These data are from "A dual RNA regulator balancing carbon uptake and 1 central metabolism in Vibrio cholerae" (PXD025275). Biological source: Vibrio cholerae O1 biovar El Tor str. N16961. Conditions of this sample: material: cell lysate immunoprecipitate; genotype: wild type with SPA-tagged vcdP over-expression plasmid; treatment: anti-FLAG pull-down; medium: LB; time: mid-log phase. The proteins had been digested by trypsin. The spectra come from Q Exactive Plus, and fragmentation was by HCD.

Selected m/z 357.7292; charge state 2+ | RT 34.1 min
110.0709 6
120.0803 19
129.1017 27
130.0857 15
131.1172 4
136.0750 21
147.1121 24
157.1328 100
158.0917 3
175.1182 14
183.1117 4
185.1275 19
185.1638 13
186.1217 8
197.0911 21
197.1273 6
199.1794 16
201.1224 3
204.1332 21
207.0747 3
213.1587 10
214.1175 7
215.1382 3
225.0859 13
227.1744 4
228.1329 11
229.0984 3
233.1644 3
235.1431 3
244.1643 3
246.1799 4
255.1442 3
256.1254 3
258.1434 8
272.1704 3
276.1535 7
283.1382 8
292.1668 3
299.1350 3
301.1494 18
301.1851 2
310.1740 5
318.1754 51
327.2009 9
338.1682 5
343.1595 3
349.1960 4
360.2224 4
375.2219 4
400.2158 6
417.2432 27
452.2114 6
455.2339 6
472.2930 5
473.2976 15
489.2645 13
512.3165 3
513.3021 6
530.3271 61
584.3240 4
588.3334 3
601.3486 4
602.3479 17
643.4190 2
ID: AILVNGK
Confidence: 99%
Precursor mass error: +0.4 ppm
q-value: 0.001
Protein match: Small ribosomal subunit protein uS4 (rpsD, Q9KP07)
Location: 122-128
Precursor neutral mass: 713.444 Da
Ion assignments: y1-H2O = 129.1017; y1-NH3 = 130.0857; y1 = 147.1121; a2 = 157.1328; b2 = 185.1275; internal-LV-CO = 185.1638; y2-H2O = 186.1217; internal-IL-CO = 199.1794; y2 = 204.1332; internal-LV = 213.1587; internal-VN = 214.1175; internal-IL = 227.1744; y3-NH3 = 301.1494; y3 = 318.1754; internal-LVN = 327.2009; y4-NH3 = 400.2158; y4 = 417.2432; y5-NH3 = 513.3021; y5 = 530.3271